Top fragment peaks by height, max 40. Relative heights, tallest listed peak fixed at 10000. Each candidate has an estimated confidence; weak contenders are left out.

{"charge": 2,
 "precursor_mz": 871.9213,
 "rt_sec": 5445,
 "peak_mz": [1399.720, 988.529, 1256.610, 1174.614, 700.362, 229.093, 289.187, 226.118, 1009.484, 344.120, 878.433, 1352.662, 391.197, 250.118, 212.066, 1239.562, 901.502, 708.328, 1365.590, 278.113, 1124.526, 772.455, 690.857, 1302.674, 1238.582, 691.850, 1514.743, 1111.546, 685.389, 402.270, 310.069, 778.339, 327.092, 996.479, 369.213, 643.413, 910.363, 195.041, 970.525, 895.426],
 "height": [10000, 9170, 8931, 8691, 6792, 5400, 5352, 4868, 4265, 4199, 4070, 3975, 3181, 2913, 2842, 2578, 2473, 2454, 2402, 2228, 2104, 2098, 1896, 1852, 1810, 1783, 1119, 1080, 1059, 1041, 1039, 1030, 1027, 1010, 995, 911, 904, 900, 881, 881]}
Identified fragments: y3 +AAK = 289.187, y4 +I = 402.270, y6 +QL = 643.413, y7 +E = 772.455, y8 +E = 901.502, y9 +S = 988.529, y10 +W = 1174.614, y11 +Q = 1302.674, y12 +P = 1399.720, y12++ = 700.362, y13 +D = 1514.743, b2 +NN = 229.093, b3 +D = 344.120, y9-H2O = 970.525, y12-NH3++ = 691.850, b2-NH3 = 212.066, b3-NH3 = 327.092, internal-PQ = 226.118
Candidate: NNDPQWSEEQLIAAK
Confidence in the match: 99%
Monoisotopic mass: 1741.8271 Da
Precursor error: +0.5 ppm
Intensity explained: 58%
Backbone bonds with an ion: 10 of 14
Species: Homo sapiens
Precursor neutral mass: 1741.828 Da
Order not shown by the fragments: Q10-L11, A13-K15

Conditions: The biological source of the sample is Homo sapiens. Experimental condition: run type: fraction series; material: cell lysate tryptic digest; method: 2D SCX-RP UHPLC-MS/MS, long gradients; fraction: SCX 10 mM salt step. Spectra were acquired by HCD fragmentation.